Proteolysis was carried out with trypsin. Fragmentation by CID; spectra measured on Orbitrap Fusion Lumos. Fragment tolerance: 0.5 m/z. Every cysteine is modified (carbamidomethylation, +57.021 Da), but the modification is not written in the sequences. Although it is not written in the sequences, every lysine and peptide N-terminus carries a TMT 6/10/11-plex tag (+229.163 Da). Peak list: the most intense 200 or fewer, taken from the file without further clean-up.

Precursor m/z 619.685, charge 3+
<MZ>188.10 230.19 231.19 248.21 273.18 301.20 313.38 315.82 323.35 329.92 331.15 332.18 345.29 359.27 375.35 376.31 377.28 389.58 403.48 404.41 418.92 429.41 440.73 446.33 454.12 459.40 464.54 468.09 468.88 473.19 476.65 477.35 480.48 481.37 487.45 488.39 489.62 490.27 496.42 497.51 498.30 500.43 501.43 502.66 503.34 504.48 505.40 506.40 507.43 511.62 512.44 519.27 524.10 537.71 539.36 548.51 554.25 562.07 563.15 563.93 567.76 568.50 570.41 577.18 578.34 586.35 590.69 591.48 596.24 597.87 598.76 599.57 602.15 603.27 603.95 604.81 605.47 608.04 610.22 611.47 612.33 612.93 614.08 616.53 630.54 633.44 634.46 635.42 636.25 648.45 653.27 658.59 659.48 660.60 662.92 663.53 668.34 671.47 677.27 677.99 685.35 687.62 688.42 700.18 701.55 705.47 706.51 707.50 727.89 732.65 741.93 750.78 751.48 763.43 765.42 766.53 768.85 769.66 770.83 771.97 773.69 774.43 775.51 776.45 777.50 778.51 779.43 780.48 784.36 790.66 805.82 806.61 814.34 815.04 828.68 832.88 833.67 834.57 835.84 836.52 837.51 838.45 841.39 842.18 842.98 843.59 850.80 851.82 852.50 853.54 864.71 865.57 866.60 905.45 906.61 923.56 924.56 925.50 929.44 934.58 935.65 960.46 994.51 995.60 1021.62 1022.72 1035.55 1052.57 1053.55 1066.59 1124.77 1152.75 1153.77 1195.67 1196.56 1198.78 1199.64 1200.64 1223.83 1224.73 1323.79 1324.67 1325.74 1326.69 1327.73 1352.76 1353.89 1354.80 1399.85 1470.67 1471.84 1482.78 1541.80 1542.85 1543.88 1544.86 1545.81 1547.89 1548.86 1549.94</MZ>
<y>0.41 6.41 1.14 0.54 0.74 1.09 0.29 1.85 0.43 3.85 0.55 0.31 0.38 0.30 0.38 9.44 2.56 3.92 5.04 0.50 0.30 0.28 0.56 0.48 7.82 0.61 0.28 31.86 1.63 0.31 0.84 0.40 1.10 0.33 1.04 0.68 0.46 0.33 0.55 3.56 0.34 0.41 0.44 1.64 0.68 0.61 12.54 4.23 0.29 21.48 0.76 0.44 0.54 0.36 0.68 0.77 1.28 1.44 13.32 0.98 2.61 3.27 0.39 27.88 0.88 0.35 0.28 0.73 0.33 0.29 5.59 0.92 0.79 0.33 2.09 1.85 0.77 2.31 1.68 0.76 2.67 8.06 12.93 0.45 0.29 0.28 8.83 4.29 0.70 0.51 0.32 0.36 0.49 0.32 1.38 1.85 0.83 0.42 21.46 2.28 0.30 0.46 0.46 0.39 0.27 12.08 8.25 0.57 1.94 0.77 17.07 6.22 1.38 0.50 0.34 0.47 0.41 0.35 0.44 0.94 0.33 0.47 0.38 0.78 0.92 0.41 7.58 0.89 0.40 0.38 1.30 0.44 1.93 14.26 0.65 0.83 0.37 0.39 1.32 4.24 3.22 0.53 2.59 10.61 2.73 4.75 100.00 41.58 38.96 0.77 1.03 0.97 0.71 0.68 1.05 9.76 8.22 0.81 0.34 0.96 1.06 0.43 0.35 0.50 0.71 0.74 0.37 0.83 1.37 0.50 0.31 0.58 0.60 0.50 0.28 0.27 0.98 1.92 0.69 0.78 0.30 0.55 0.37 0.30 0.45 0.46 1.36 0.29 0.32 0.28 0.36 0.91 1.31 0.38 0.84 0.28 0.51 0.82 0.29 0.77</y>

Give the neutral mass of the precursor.
The calculation (m/z − 1.00728) × 3 returns 1856.033 Da.

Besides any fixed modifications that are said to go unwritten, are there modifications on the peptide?
No reportable modification.

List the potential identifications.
{"AKFESMAEEK": 0.99}

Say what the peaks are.
376.31: y1 | 505.40: y2 | 634.46: y3 | 705.47: y4 | 836.52: y5 | 923.56: y6 | 329.92: b2^2+ | 403.48: b3^2+ | 468.09: b4^2+ | 511.62: b5^2+ | 577.18: b6^2+ | 612.33: b7^2+ | 677.27: b8^2+ | 614.08: prec-18^3+ | 377.28: y1 iso1 | 506.40: y2 iso1 | 635.42: y3 iso1

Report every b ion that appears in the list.
b2, b3, b4, b5, b6, b7 and b8.

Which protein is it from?
Hematopoietic lineage cell-specific protein (HCLS1, P14317), residues 240 to 249.

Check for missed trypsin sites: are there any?
Yes; the enzyme missed 1, after K2.